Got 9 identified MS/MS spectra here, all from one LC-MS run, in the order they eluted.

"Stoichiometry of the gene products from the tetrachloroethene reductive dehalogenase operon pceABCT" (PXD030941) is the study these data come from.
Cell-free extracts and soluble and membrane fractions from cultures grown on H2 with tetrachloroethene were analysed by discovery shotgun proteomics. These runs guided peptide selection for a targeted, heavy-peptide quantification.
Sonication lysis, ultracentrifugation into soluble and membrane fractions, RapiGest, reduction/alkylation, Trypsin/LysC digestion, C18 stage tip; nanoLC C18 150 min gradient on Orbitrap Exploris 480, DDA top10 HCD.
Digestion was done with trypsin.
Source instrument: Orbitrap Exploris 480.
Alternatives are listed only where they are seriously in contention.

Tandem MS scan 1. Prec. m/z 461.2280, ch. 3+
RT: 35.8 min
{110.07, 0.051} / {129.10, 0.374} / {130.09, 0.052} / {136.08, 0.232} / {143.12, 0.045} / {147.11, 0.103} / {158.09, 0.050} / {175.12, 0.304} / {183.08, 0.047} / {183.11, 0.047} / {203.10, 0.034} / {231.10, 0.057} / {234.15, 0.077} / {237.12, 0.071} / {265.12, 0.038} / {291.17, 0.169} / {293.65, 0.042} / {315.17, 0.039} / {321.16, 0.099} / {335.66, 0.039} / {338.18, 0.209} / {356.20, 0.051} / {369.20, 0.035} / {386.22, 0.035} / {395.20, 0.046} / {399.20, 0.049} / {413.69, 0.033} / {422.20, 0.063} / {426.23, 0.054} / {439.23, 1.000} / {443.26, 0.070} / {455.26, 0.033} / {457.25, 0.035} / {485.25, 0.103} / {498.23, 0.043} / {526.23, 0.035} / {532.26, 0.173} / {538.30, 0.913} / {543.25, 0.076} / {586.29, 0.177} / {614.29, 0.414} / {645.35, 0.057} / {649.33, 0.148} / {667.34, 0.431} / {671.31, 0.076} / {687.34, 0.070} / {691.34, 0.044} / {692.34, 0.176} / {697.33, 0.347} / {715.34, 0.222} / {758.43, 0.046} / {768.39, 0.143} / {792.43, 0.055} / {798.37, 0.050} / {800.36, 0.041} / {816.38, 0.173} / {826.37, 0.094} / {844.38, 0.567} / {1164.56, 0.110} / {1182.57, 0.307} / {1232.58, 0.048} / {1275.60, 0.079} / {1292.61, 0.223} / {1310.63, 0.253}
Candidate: AQREETEVTYR (secure)
Explained intensity: 74%
Peak assignments: 439.23: y3+, 538.30: y4+, 844.38: b7+, 667.34: y5+, 614.29: b5+, 697.33: b6-H2O+, 1182.57: y9+, 175.12: y1+, 1310.63: y10+, 136.08: imm. Y, 715.34: b6+, 338.18: y2+, 586.29: a5+, 816.38: a7+, 649.33: y5-H2O+, 768.39: y6+, 1164.56: y9-H2O+, 485.25: b4+, 321.16: y2-NH3+, 826.37: b7-H2O+, 543.25: QREE internal, 237.12: TY-CO internal, 687.34: a6+, 422.20: y3-NH3+, 231.10: ET internal, 356.20: b3+, 158.09: y1-NH3+, 183.08: b2-NH3+, 691.34: precursor++, 265.12: TY internal, 457.25: a4+, 203.10: ET-CO internal, 413.69: b7-H2O++

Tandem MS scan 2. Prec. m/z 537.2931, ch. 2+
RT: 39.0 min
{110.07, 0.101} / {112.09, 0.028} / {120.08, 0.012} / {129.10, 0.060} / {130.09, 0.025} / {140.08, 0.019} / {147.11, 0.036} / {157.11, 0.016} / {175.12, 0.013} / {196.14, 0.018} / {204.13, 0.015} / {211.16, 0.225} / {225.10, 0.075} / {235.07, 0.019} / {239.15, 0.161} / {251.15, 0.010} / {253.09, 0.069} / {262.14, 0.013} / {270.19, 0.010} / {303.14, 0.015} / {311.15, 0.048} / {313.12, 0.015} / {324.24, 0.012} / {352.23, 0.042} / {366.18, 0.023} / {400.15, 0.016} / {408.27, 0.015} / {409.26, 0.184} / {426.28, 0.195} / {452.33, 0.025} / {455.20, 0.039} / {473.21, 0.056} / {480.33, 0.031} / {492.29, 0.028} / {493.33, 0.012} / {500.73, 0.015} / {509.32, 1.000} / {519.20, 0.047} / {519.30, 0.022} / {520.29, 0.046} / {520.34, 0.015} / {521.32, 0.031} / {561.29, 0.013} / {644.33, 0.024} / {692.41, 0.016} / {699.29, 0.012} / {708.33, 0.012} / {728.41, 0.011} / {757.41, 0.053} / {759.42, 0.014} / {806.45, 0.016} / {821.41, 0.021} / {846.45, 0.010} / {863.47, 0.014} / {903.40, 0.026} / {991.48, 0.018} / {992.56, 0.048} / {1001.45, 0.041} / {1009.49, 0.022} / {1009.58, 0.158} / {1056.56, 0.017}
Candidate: RLPIM(+15.99)ENGK (probable)
Explained intensity: 8%
Peak assignments: 129.10: y1-H2O+, 147.11: y1+, 480.33: b4+, 112.09: imm. R-NH3, 452.33: a4+, 130.09: y1-NH3+, 806.45: b7-CH4SO+, 692.41: b6-CH4SO+, 204.13: y2+, 863.47: b8-CH4SO+, 270.19: b2+
Likely interfering peptide: DHLM(+15.99)GELDK/2 at m/z 537.25, with 253.09: b2+, 262.14: y2+, 366.18: b3+, 561.29: y5+, 708.33: y6+, 821.41: y7+

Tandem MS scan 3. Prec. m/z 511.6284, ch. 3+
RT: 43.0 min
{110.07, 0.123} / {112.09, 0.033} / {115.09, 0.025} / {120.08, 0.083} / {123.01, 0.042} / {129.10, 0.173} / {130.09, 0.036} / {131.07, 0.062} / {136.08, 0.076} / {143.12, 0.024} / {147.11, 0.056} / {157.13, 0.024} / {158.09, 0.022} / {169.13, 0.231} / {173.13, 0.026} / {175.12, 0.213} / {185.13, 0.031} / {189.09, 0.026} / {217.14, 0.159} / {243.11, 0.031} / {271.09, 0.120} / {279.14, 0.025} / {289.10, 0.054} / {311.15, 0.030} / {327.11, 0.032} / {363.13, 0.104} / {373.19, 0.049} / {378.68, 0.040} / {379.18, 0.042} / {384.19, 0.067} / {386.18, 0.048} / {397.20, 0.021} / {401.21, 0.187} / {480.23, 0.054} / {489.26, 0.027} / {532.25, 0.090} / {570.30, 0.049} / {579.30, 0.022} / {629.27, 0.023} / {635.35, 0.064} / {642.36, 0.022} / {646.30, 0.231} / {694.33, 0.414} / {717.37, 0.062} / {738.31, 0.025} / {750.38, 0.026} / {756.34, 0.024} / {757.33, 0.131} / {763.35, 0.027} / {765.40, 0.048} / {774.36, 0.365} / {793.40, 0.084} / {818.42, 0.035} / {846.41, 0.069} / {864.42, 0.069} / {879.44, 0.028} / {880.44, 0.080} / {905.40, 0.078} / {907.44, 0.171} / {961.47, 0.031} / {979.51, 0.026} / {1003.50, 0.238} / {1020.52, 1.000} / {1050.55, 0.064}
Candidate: KALAVAVYNHYKR (probable)
Explained intensity: 12%
Peak assignments: 175.12: y1+, 110.07: imm. H, 880.44: y6+, 136.08: imm. Y, 1050.55: y8+, 717.37: y5+, 112.09: imm. R-NH3, 979.51: y7+, 158.09: y1-NH3+

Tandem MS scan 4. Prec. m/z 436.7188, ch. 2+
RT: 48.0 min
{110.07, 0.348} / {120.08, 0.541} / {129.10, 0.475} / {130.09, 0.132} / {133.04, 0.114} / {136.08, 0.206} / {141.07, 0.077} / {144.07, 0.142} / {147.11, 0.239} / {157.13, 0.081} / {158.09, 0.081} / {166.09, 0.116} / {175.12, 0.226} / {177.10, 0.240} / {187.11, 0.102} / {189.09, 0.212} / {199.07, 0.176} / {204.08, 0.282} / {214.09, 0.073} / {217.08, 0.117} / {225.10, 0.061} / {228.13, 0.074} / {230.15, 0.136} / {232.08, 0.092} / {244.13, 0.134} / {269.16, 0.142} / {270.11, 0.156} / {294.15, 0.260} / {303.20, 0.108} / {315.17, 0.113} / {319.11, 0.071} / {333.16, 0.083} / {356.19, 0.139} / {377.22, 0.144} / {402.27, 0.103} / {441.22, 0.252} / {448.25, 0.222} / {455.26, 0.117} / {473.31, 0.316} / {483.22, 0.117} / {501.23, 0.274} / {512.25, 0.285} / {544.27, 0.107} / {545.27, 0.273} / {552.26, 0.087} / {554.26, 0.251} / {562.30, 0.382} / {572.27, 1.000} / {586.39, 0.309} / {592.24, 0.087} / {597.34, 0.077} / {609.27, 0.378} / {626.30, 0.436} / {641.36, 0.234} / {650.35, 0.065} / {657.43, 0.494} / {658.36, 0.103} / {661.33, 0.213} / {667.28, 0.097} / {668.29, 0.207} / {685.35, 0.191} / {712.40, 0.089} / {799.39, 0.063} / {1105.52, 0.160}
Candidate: C(+57.02)ASVVSHL (probable)
Explained intensity: 13%
Peak assignments: 110.07: imm. H, 204.08: a2+, 641.36: y6+, 269.16: y2+, 356.19: y3+, 455.26: y4+, 133.04: a1+, 232.08: b2+, 712.40: y7+, 228.13: y4++, 319.11: b3+
Likely interfering peptide: KDAEGALNAFM(+15.99)K/3 at m/z 437.55, with 147.11: y1+, 244.13: b2+, 294.15: y2+, 315.17: b3+, 441.22: y3+, 501.23: b5+, 512.25: y4+, 572.27: b6+, 626.30: y5+, 685.35: b7+, 799.39: b8+

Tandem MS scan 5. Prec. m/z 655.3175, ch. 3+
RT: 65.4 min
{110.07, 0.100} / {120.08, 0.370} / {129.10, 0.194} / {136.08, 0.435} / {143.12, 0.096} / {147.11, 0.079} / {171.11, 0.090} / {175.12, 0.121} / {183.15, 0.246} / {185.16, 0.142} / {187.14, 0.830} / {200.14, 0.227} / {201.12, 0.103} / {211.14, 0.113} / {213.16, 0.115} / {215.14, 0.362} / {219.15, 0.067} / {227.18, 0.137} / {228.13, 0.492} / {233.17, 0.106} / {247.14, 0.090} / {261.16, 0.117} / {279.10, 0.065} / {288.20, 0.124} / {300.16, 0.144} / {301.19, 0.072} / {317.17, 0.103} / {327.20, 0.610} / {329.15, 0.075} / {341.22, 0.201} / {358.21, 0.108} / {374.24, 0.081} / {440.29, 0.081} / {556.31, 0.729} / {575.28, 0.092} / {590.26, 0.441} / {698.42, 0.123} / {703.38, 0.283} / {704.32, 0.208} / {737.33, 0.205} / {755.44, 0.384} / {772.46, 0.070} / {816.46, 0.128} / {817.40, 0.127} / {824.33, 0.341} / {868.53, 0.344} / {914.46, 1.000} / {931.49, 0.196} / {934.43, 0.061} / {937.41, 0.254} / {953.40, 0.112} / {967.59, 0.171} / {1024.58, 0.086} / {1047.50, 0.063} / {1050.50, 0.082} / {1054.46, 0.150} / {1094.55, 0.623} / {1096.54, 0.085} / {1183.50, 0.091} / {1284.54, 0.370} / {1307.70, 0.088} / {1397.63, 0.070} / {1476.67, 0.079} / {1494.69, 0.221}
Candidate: AHQAWDDILPLEEAEAR (probable)
Explained intensity: 17%
Peak assignments: 914.46: y8+, 824.33: b7+, 937.41: b8+, 704.32: y6+, 817.40: y7+, 175.12: y1+, 110.07: imm. H, 575.28: y5+, 1050.50: b9+

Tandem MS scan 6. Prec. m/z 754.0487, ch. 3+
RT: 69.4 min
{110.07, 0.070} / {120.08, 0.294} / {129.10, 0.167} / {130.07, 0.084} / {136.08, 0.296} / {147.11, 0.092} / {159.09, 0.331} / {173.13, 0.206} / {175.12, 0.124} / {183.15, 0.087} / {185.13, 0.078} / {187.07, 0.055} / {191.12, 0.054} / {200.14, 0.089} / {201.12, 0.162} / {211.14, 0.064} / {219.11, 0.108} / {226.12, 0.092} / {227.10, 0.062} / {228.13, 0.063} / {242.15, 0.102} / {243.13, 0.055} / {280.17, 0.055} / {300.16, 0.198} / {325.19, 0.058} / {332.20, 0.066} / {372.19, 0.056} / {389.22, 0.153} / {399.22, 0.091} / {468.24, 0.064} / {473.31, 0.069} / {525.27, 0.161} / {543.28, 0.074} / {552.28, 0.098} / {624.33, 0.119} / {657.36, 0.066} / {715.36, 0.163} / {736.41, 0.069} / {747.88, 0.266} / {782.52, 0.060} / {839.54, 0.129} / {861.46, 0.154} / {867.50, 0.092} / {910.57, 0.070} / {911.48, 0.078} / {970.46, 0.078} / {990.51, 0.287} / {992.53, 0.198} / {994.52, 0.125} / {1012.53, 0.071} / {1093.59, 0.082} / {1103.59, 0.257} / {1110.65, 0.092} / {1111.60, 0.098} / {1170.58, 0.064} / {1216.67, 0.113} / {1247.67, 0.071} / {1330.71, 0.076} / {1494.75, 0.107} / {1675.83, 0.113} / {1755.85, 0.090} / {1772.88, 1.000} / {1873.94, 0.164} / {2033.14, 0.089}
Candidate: SLWTPSEENLLEC(+57.02)VELGKR (secure)
Explained intensity: 40%
Peak assignments: 1772.88: y15+, 159.09: imm. W, 990.51: y8+, 1103.59: y9+, 173.13: a2+, 300.16: ELG internal, 1873.94: y16+, 201.12: b2+, 861.46: y7+, 175.12: y1+, 1216.67: y10+, 1675.83: y14+, 399.22: VELG internal, 1755.85: y15-NH3+, 1330.71: y11+

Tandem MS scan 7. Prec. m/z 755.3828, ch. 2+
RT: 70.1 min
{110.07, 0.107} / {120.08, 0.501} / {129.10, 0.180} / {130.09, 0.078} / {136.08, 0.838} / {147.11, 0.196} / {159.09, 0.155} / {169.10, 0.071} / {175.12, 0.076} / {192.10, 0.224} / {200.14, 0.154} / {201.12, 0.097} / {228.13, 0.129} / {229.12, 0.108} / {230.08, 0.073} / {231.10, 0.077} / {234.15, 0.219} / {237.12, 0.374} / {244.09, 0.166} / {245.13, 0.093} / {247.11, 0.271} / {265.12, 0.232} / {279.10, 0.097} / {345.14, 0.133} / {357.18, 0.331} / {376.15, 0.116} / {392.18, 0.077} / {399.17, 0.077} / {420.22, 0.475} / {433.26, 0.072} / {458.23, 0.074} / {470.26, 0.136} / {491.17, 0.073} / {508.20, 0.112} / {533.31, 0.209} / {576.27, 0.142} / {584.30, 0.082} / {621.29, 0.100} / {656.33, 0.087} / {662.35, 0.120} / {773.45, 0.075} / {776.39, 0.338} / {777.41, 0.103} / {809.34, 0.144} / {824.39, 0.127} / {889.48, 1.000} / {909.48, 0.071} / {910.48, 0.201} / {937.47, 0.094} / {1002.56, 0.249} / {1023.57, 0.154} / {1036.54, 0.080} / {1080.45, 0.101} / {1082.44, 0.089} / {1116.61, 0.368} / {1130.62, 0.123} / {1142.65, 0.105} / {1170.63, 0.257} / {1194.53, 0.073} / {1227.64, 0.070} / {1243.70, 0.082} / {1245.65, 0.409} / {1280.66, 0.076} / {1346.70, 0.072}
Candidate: YTENILNEIWSK (secure)
Explained intensity: 65%
Peak assignments: 889.48: y7+, 136.08: imm. Y, 420.22: y3+, 1245.65: y10+, 237.12: a2+, 1116.61: y9+, 776.39: y6+, 357.18: ENI internal, 247.11: b2-H2O+, 1002.56: y8+, 265.12: b2+, 234.15: y2+, 533.31: y4+, 147.11: y1+, 129.10: y1-H2O+, 244.09: EN internal, 159.09: imm. W, 200.14: NI-CO internal, 470.26: ENIL internal, 345.14: TEN internal, 228.13: NI internal, 662.35: y5+, 376.15: b3-H2O+, 508.20: b4+, 621.29: b5+, 130.09: y1-NH3+, 231.10: TE internal, 458.23: TENI internal, 491.17: b4-NH3+, 1346.70: y11+, 1227.64: y10-H2O+

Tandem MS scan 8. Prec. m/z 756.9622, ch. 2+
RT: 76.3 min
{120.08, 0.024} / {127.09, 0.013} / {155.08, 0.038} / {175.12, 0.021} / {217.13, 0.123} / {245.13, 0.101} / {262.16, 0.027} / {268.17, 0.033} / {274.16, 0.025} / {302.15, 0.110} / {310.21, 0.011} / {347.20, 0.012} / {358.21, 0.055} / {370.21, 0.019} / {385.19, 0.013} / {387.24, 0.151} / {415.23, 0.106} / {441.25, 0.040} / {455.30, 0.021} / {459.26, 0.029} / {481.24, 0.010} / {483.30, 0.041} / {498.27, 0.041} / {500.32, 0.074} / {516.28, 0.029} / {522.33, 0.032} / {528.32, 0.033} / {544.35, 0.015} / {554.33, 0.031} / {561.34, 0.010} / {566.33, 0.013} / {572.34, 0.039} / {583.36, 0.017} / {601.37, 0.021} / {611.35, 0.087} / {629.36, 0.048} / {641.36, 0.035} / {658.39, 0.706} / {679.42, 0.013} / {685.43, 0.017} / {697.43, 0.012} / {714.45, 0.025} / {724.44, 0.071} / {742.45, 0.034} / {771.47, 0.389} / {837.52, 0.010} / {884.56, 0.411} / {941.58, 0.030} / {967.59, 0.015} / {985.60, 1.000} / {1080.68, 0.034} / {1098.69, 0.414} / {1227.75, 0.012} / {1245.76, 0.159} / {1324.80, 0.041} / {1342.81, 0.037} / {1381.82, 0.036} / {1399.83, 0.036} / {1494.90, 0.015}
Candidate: IGPFLTLIPTLATR (secure)
Explained intensity: 91%
Peak assignments: 985.60: y9+, 658.39: y6+, 1098.69: y10+, 884.56: y8+, 771.47: y7+, 1245.76: y11+, 387.24: a4+, 217.13: PF-CO internal, 302.15: GPF internal, 415.23: b4+, 245.13: PF internal, 611.35: b6-H2O+, 500.32: a5+, 724.44: b7-H2O+, 358.21: PFL internal, 629.36: b6+, 1324.80: y12-H2O+, 572.34: PFLTL internal, 155.08: GP internal, 1342.81: y12+, 1381.82: y13-H2O+, 1399.83: y13+, 641.36: y6-NH3+, 1080.68: y10-H2O+, 742.45: b7+, 528.32: b5+, 268.17: b3+, 459.26: PFLT internal, 714.45: a7+, 120.08: imm. F, 175.12: y1+, 601.37: a6+, 685.43: PFLTLI internal, 967.59: y9-H2O+, 127.09: GP-CO internal, 347.20: y3+, 1227.75: y11-H2O+, 837.52: b8-H2O+, 561.34: y5+

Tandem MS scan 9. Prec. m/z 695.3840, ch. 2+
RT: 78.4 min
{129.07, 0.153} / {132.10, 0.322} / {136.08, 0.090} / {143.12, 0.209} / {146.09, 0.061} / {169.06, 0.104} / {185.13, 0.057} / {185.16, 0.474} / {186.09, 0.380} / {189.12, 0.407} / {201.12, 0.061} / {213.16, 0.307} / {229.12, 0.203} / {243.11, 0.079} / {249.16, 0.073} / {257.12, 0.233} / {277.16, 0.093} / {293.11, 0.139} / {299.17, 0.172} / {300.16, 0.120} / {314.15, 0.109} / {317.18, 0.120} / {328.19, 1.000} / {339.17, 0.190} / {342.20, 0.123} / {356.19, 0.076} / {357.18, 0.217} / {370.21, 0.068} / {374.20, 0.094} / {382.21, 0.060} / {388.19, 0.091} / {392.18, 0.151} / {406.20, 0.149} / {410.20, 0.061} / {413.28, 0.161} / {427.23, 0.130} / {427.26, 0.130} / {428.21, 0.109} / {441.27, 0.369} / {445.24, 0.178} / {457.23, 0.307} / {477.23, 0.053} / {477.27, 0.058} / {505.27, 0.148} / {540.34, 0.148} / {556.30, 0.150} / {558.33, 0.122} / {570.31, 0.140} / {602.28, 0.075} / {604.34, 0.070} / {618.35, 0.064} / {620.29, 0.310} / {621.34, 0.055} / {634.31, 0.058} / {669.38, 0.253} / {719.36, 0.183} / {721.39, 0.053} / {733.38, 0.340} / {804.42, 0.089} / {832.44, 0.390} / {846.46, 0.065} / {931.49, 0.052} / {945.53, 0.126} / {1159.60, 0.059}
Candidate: IVDLVEYIAGQGL (secure)
Explained intensity: 77%
Peak assignments: 328.19: b3+, 185.16: a2+, 189.12: y2+, 832.44: b7+, 186.09: GQ internal, 441.27: b4+, 132.10: y1+, 213.16: b2+, 457.23: DLVE internal, 669.38: b6+, 257.12: AGQ internal, 357.18: y4-NH3+, 229.12: DL internal, 445.24: y5+, 299.17: y3-H2O+, 413.28: a4+, 129.07: AG internal, 392.18: VEY internal, 406.20: EYI internal, 505.27: LVEY internal, 540.34: b5+, 293.11: EY internal, 427.26: VDLV internal, 945.53: b8+, 342.20: LVE internal, 558.33: y6+, 317.18: y3+, 300.16: y3-NH3+, 428.21: y5-NH3+, 314.15: AGQG internal, 374.20: y4+, 277.16: YI internal, 388.19: EYI-H2O internal, 136.08: imm. Y, 243.11: GQG internal, 356.19: y4-H2O+, 249.16: YI-CO internal, 370.21: IAGQ internal, 201.12: DL-CO internal, 1159.60: y11-H2O+, 185.13: IA internal, 721.39: y7+, 477.23: EYIA internal, 931.49: y9-H2O+